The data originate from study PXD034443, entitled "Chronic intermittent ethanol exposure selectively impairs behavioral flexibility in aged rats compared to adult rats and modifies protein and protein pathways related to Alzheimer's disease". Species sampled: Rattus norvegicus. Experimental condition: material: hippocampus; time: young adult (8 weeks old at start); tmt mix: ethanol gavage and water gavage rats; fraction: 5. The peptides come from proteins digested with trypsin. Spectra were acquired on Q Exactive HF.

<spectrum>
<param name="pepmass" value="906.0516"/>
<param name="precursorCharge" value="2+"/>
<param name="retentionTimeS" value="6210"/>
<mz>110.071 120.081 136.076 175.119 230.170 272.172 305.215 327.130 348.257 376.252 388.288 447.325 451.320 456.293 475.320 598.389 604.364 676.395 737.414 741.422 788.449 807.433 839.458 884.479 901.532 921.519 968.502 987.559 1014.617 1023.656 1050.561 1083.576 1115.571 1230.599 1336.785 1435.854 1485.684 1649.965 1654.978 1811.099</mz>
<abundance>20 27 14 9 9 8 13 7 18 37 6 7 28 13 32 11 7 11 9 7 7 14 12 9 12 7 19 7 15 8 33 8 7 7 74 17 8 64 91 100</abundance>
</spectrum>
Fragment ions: 1811.099 (precursor) | 1336.785 (y12) | 376.252 (b1) | 475.320 (b2) | 348.257 (a1) | 1435.854 (y13) | 1014.617 (b7) | 456.293 (y4) | 305.215 (tag ion) | 901.532 (b6) | 175.119 (y1) | 272.172 (y2) | 1023.656 (y9) | 788.449 (b5) | 447.325 (a2)
Candidate: [+304.2071]-AVPSELLLVEAIPR
Est. probability: 99%
Modifications: a TMTpro tag on the N-terminus; Molecular formula: C77[13C]7H144N18[15N]2O23; Monoisotopic mass: 1810.0889 Da; Precursor error: -0.1 ppm; Explained intensity: 46%; Organism: Rattus norvegicus; Termini: one end was not made by the enzyme; Residues whose order the peaks leave open: P3-E5, L8-E10, A11-I12